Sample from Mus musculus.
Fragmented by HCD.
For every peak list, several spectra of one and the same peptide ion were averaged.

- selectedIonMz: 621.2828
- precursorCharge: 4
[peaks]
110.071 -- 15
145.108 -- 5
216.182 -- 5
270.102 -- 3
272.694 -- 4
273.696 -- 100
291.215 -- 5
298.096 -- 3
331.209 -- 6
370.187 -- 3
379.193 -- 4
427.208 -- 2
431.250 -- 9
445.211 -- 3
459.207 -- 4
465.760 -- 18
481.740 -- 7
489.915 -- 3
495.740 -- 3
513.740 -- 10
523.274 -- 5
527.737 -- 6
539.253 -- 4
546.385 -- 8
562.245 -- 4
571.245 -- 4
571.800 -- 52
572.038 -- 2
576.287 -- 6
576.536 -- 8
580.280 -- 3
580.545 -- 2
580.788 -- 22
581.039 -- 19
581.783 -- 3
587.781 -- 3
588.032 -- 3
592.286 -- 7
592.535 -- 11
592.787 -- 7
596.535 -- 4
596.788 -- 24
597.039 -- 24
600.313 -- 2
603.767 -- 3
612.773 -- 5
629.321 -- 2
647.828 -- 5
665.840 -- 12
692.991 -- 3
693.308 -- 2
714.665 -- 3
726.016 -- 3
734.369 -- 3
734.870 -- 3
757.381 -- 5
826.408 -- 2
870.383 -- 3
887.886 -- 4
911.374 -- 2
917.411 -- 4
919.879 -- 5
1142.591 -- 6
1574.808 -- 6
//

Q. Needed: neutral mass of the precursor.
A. Multiplying (m/z − 1.00728) by 4 gives a neutral mass of 2481.102 Da.

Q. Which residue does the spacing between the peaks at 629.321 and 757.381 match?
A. The gap amounts to 128.060; the matching residue is glutamine (Q) at residue mass 128.059.

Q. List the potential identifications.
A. {"(+144.10)-VM(+15.99)HTQC(+57.02)HSTPDS(+79.97)AEDVRK(+144.10)": "fairly high, 85%", "(+144.10)-VM(+15.99)HTQC(+57.02)HST(+79.97)PDSAEDVRK(+144.10)": "very low, 10%"}
These differ only in where the modification sits.

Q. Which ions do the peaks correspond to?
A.
- 291.215: y1
- 546.385: y3
- 273.696: y3²⁺
- 331.209: y4²⁺
- 431.250: y6²⁺
- 629.321: b4
- 757.381: b5
- 379.193: b5²⁺
- 917.411: b6
- 459.207: b6²⁺
- 527.737: b7²⁺
- 465.760: y7-H3PO4²⁺
- 523.274: y8-H3PO4²⁺
- 1142.591: y9-H3PO4
- 571.800: y9-H3PO4²⁺
- 665.840: y11-H3PO4²⁺
- 734.369: y12-H3PO4²⁺
- 370.187: b5-H2O²⁺
- 562.245: b8-H2O²⁺
- 612.773: b9-H2O²⁺
- 919.879: b15-H3PO4²⁺
- 216.182: a1
- 596.788: prec-H3PO4⁴⁺
- 270.102: C(+57.02)H-CO internal
- 298.096: C(+57.02)H internal
- 110.071: immonium H
- 145.108: whole tag
- 597.039: prec-H3PO4⁴⁺+i
- 734.870: y12-H3PO4²⁺+i

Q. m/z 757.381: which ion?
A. m/z 757.381 is assigned as b5, that is, the first 5 residues (VMHTQ), charge 1+.

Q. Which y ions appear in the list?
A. y1, y3, y4 and y6.

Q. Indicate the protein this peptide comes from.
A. Alpha-2-HS-glycoprotein (Ahsg, P29699), residues 127 to 144.